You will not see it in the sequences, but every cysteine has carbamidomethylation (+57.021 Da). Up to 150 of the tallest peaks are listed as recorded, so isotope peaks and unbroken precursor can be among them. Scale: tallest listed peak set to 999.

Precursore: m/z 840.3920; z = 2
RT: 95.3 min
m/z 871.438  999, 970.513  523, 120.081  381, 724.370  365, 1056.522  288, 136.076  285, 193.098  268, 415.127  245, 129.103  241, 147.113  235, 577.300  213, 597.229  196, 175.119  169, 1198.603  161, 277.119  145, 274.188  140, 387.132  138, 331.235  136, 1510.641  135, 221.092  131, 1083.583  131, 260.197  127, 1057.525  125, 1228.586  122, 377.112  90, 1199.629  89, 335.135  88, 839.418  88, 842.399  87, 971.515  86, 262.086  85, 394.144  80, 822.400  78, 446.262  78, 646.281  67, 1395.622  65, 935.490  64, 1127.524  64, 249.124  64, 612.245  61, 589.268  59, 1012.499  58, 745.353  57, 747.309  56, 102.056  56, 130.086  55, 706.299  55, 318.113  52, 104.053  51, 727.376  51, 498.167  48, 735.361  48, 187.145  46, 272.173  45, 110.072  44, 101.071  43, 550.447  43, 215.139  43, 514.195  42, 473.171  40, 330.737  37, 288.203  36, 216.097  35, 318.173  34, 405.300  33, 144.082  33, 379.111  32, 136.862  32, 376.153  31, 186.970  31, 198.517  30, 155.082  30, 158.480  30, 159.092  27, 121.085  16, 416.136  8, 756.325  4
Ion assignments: 104.053: imm. M, 120.081: imm. F, 121.085: imm. F M+1, 129.103: y1-H2O, 130.086: y1-NH3, 136.076: imm. Y, 147.113: y1, 193.098: a2, 221.092: b2, 260.197: y2, 262.086: internal NM(ox), 318.113: b3-NH3, 331.235: y3, 335.135: b3, 376.153: internal M(ox)DL, 377.112: internal NM(ox)D, 394.144: internal FMD, 446.262: y4, 577.300: y5, 646.281: b6-CH4SO, 724.370: y6, 745.353: b7-CH4SO, 871.438: y7, 970.513: y8, 971.515: y8 M+1, 1083.583: y9, 1198.603: y10
Peptide candidates: {"GYNM(ox)DLVFFMDALK": 0.99}
Elemental formula: C77H114N16O22S2 | Precursor mass error: -2.4 ppm | Bond coverage: 12 of 13 | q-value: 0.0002

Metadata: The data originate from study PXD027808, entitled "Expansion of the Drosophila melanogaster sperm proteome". Species: Drosophila melanogaster. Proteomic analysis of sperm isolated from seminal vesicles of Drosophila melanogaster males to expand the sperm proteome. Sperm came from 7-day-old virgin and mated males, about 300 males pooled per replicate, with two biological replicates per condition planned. Sample details: strain: w1118; material: sperm from seminal vesicles; time: 7 days old; medium: cornmeal medium. Protease for the digest: trypsin. Mass spectrometer: Q Exactive.